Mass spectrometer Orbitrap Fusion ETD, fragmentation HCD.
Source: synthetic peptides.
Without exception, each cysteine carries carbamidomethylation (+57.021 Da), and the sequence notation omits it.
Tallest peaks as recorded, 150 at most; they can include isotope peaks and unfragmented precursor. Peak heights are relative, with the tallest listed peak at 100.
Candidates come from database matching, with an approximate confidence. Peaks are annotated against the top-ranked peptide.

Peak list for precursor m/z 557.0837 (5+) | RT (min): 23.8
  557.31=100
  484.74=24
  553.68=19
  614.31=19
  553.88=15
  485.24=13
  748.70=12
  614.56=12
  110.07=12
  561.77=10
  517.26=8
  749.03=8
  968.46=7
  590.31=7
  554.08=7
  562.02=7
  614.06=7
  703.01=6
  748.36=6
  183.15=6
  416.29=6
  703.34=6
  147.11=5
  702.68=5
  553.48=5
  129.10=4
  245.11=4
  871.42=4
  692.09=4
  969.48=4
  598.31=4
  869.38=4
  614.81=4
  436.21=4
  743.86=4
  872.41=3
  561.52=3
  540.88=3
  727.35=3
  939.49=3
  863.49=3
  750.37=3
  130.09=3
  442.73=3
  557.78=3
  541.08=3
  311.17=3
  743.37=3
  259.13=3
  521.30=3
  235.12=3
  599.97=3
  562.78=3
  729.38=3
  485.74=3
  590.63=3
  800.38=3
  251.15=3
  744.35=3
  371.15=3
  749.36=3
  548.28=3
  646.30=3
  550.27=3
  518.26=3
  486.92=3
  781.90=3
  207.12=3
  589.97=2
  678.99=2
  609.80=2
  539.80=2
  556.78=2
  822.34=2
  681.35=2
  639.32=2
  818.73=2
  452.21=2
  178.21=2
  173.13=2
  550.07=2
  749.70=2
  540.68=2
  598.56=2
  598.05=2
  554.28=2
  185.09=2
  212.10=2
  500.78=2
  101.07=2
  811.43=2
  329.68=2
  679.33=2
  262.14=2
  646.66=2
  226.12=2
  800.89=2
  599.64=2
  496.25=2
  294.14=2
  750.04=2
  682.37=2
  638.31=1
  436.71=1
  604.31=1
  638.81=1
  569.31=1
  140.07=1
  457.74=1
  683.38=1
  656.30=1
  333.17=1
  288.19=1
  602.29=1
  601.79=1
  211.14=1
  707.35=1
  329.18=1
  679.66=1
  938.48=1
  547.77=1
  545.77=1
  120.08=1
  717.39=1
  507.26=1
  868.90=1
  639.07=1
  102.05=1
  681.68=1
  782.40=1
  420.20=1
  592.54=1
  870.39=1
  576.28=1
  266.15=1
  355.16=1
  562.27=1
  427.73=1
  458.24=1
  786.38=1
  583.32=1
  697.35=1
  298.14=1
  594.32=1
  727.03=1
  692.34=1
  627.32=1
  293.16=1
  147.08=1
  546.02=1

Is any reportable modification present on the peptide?
Yes, this peptide carries oxidation on M13.

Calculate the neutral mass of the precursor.
The calculation (m/z − 1.00728) × 5 returns 2780.382 Da.

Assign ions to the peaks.
147.11 is y1 +K; 262.14 is y2 +D; 333.17 is y3 +A; 420.20 is y4 +S; 517.26 is y5 +P; 259.13 is y5^2; 646.30 is y6 +E; 871.42 is y8 +PQ; 436.21 is y8^2; 968.46 is y9 +P; 484.74 is y9^2; 601.79 is y11^2 +PH; 800.38 is y14^2 +IM(ox)H; 868.90 is y15^2 +H; 678.99 is y18^3 +ANL; 702.68 is y19^3 +A; 748.36 is y20^3 +H; 329.18 is b3 +QTV; 129.10 is y1-H2O; 130.09 is y1-NH3; 245.11 is y2-NH3; 212.10 is b2-H2O; 311.17 is b3-H2O; 521.30 is b5-H2O; 329.68 is b6-H2O^2; 457.74 is b9-H2O^2; 583.32 is b11-NH3^2; 781.90 is b14-NH3^2; 101.07 is a1; 553.48 is parent-H2O^5; 553.68 is parent-NH3^5; 355.16 is int. PQE; 371.15 is int. PSAD; 452.21 is int. PPQE; 102.05 is imm E; 110.07 is imm H; 436.71 is y8^2 iso1; 458.24 is b9-H2O^2 iso1; 485.24 is y9^2 iso1; 485.74 is y9^2 iso2; 518.26 is y5 iso1; 553.88 is parent-NH3^5 iso1; 554.08 is parent-NH3^5 iso2; 554.28 is parent-NH3^5 iso3; 602.29 is y11^2 iso1; 679.33 is y18^3 iso1; 679.66 is y18^3 iso2; 703.01 is y19^3 iso1; 703.34 is y19^3 iso2; 748.70 is y20^3 iso1; 749.03 is y20^3 iso2; 749.36 is y20^3 iso3; 782.40 is b14-NH3^2 iso1; 800.89 is y14^2 iso1; 872.41 is y8 iso1; 969.48 is y9 iso1

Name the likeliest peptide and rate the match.
QTVPIHAANLHIM(ox)HPHPPQEPSADK
Estimated confidence: 99%
Lower-ranked matches: none

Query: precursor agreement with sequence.
Calc. m/z 557.0836, error +0.2 ppm.